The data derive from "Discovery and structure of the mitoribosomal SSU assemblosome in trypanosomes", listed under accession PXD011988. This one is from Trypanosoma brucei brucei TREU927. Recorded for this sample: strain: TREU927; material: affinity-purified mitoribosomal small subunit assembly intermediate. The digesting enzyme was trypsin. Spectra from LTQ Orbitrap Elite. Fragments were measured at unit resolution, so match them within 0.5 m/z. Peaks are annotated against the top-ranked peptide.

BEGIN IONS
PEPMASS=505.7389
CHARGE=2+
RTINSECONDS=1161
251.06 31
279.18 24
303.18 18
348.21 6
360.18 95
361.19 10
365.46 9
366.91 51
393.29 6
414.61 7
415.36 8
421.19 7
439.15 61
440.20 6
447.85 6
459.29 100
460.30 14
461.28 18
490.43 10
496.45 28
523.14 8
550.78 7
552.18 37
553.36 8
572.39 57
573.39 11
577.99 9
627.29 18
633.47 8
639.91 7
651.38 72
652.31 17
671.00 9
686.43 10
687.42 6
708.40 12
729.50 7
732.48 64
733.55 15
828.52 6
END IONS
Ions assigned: 251.06 -> a2, 279.18 -> b2, 303.18 -> y3, 360.18 -> y4, 361.19 -> y4 M+1, 366.91 -> y7++, 421.19 -> b3-H2O, 439.15 -> b3, 440.20 -> b3 M+1, 459.29 -> y5, 460.30 -> y5 M+1, 552.18 -> b4, 553.36 -> b4 M+1, 572.39 -> y6, 573.39 -> y6 M+1, 651.38 -> b5, 652.31 -> b5 M+1, 708.40 -> b6, 732.48 -> y7, 733.55 -> y7 M+1
Sequence: DYC[Carbamidomethyl]IVGGAR (near certain, 99%)
Modified residues: carbamidomethylation on C3; Molecular formula: C42H67N13O14S; Monoisotopic mass: 1009.4651 Da; Explained intensity: 79%; Protein: 50S ribosomal protein L17, putative (Tb08.11J15.1100, Q57YI7); Neutral mass: 1009.463 Da; Order not shown by the fragments: D1-Y2, G7-R9